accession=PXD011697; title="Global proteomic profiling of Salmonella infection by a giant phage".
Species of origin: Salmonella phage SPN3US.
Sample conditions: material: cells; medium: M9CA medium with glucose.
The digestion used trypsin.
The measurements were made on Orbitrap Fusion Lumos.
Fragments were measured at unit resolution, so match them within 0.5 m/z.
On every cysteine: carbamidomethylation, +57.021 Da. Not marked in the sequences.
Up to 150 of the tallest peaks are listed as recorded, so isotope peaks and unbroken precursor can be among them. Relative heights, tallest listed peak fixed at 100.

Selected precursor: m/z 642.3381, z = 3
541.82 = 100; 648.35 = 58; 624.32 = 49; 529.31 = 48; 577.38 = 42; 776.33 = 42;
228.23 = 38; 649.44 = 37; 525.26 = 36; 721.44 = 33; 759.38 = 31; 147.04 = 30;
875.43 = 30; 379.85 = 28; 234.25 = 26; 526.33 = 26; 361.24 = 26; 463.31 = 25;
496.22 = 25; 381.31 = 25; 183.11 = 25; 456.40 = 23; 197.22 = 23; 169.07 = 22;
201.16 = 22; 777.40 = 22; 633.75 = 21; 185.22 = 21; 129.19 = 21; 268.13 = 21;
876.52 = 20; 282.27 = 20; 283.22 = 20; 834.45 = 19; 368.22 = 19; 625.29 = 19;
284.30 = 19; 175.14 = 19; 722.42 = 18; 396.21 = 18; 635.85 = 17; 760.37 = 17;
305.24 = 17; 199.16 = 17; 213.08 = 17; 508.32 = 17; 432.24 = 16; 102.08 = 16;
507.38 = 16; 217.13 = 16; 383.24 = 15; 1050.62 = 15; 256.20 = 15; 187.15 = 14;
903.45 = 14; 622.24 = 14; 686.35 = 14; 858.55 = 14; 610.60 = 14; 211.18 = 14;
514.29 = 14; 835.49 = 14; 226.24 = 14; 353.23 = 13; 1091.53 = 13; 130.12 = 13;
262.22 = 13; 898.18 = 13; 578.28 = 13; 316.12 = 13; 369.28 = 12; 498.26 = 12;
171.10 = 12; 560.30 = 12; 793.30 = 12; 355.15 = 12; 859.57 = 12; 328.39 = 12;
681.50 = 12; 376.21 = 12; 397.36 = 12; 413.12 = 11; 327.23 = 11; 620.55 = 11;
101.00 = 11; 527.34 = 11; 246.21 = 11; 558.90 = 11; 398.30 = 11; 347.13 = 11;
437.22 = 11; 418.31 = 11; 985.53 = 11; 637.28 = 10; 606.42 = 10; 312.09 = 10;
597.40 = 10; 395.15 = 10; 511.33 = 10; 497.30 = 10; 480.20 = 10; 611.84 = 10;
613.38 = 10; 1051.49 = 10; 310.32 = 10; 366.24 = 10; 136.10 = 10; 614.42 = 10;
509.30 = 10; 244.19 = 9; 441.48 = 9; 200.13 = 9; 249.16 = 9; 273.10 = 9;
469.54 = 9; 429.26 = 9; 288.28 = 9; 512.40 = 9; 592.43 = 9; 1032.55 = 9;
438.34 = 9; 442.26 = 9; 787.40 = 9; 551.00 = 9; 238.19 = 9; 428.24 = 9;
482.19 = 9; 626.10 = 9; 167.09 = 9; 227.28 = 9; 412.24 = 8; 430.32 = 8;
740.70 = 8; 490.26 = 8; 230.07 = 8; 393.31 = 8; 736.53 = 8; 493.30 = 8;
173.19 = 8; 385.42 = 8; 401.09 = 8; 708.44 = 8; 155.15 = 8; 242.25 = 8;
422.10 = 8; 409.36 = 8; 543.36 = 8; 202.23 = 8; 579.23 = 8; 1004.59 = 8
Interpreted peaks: [(147.04, "y1 +K"), (234.25, "y2 +S"), (305.24, "y3 +A"), (376.21, "y4 +A"), (463.31, "y5 +S"), (577.38, "y6 +N"), (648.35, "y7 +A"), (776.33, "y8 +Q"), (875.43, "y9 +V"), (1004.59, "y10 +E"), (1091.53, "y11 +S"), (155.15, "b2 +GP"), (396.21, "b4 +QI"), (525.26, "b5 +E"), (622.24, "b6 +P"), (721.44, "b7 +V"), (834.45, "b8 +L"), (1050.62, "b10 +SE"), (560.30, "y6-NH3"), (759.38, "y8-NH3"), (578.28, "y6 isotope"), (722.42, "b7 isotope"), (760.37, "y8-NH3 isotope"), (777.40, "y8 isotope"), (876.52, "y9 isotope"), (1051.49, "b10 isotope")]
Top candidate: GPQIEPVLSEVQANSAASK - firm
Explained intensity: 25%
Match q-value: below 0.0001
Stretches of unproven order: G1-P2, Q3-I4